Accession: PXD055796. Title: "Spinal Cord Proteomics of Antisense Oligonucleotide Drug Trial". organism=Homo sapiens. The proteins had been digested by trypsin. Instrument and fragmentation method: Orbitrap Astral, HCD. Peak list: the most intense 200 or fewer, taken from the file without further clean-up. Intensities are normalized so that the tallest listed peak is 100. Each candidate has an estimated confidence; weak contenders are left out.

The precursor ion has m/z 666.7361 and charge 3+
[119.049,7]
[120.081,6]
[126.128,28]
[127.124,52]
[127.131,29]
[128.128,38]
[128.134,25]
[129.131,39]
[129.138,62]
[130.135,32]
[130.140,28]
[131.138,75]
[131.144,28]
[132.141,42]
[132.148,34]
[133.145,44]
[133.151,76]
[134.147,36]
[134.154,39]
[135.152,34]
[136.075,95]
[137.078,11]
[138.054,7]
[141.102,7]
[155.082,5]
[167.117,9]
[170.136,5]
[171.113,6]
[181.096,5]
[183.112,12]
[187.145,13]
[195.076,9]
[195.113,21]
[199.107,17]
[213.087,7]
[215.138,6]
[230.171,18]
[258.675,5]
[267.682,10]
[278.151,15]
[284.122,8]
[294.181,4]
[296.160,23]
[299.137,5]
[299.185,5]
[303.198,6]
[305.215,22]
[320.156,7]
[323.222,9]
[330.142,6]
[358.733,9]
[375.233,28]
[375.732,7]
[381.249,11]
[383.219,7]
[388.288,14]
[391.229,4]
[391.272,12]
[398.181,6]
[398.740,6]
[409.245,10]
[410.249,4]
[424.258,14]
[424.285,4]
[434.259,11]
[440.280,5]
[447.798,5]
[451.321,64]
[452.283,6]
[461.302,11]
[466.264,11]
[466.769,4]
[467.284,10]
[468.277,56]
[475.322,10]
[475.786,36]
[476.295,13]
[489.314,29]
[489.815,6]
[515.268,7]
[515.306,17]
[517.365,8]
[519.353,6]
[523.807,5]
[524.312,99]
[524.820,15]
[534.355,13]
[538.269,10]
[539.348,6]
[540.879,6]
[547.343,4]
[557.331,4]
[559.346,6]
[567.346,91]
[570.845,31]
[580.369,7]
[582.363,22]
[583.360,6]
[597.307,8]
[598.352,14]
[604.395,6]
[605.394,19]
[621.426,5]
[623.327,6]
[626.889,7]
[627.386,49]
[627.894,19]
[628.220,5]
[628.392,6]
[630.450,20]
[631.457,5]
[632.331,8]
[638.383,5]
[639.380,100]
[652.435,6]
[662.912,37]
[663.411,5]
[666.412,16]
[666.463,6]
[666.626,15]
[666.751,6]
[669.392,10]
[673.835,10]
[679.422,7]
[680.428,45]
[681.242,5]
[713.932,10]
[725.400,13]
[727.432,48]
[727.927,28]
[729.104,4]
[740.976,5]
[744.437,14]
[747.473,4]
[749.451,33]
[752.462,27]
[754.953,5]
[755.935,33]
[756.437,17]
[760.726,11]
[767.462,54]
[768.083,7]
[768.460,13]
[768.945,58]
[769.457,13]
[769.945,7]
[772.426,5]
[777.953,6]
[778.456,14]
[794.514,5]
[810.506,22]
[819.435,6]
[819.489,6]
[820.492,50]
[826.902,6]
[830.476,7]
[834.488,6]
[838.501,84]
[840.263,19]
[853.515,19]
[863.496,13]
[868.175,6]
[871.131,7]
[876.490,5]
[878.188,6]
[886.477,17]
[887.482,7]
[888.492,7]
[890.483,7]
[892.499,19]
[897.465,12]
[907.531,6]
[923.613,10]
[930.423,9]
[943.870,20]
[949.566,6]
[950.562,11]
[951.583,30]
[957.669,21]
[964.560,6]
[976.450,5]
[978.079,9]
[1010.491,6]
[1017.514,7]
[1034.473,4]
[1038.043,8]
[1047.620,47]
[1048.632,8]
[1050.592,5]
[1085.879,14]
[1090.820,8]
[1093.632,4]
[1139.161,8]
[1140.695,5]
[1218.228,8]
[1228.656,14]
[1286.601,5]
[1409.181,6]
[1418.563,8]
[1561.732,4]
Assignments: 451.321 y1 +K(tmtpro), 582.363 y2 +M, 639.380 y3 +G, 752.462 y4 +L, 853.515 y5 +T, 950.562 y6 +P, 475.786 y6++, 1047.620 y7 +P, 524.312 y7++, 468.277 b1 +(tmtpro)-Y, 567.346 b2 +V, 680.428 b3 +I, 767.462 b4 +S, 838.501 b5 +A, 951.583 b6 +I, 515.306 y7-H2O++, 749.451 b4-H2O, 820.492 b5-H2O, 440.280 a1, 539.348 a2, 652.435 a3, 810.506 a5, 167.117 internal PP-CO, 171.113 internal LG, 181.096 internal PT-H2O, 187.145 internal TL-CO, 195.113 internal PP, 199.107 internal PT, 215.138 internal TL, 278.151 internal PPT-H2O, 296.160 internal PPT, 409.245 internal IPPT, 466.264 internal PPTLG, 597.307 internal PPTLGM, 136.075 imm(Y), 305.215 intact tag, 126.128 tag reporter, 127.124 tag reporter, 127.131 tag reporter, 128.128 tag reporter, 128.134 tag reporter, 129.131 tag reporter, 129.138 tag reporter, 130.135 tag reporter, 130.140 tag reporter, 131.138 tag reporter, 131.144 tag reporter, 132.141 tag reporter, 132.148 tag reporter, 133.145 tag reporter, 133.151 tag reporter, 134.147 tag reporter, 134.154 tag reporter, 135.152 tag reporter, 137.078 imm(Y) 13C, 410.249 internal IPPT 13C, 768.460 b4 13C, 769.457 b4 13C2, 1048.632 y7 13C
Interpretation: (tmtpro)-YVISAIPPTLGMK(tmtpro)
Conf.: 99%
Mods: a TMTpro tag on the N-terminus and a TMTpro tag on K13 | Chemical formula: C81[13C]14H158N16[15N]4O23S | Calculated monoisotopic mass: 1997.1881 Da | Precursor mass error: -0.8 ppm | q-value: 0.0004 | From protein: Amine oxidase [flavin-containing] B (MAOB, P27338) | Measured neutral mass: 1997.186 Da | Stretches of unproven order: none